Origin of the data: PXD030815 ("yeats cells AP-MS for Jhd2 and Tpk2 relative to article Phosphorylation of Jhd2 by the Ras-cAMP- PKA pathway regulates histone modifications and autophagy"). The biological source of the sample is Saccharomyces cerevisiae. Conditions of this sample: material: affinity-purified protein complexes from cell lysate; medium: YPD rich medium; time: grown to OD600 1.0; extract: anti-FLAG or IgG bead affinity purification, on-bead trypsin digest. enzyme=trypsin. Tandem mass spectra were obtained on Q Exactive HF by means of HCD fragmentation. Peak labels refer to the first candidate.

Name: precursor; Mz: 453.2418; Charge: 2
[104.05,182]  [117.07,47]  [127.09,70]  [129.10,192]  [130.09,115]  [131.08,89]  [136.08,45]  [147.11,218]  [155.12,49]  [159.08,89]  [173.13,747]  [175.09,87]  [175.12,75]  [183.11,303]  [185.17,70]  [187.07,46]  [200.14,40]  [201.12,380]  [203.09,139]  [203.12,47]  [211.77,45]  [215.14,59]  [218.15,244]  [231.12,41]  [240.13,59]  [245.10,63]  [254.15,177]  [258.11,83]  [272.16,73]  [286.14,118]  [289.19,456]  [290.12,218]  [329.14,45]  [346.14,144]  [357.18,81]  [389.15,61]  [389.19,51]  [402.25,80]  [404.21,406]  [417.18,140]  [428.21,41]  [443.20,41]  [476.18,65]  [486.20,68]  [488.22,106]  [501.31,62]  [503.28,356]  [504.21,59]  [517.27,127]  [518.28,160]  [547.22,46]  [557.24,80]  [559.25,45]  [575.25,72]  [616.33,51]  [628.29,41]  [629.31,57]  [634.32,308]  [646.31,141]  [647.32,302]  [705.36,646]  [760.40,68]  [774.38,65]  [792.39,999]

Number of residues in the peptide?
9 residues in total.

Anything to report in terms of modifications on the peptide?
No, none to report.

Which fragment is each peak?
147.11 → y1
218.15 → y2
289.19 → y3
404.21 → y4
503.28 → y5
634.32 → y6
705.36 → y7
792.39 → y8
201.12 → b2
272.16 → b3
129.10 → y1-H2O
130.09 → y1-NH3
200.14 → y2-H2O
774.38 → y8-H2O
183.11 → b2-H2O
254.15 → b3-H2O
173.13 → a2
131.08 → int. SA-CO
159.08 → int. SA
175.09 → int. AM-CO
187.07 → int. DA
203.09 → int. AM
203.12 → int. MV-CO
231.12 → int. MV
258.11 → int. DAA
286.14 → int. VDA
290.12 → int. SAM
346.14 → int. MVD
357.18 → int. VDAA
389.19 → int. SAMV
417.18 → int. AMVD
104.05 → imm M

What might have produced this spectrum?
ISAMVDAAK
Confidence in the match: 99%

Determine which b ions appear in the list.
b2 and b3.

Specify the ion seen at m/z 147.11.
mz=147.11; ion=y1; description=the last residue (K), charge 1+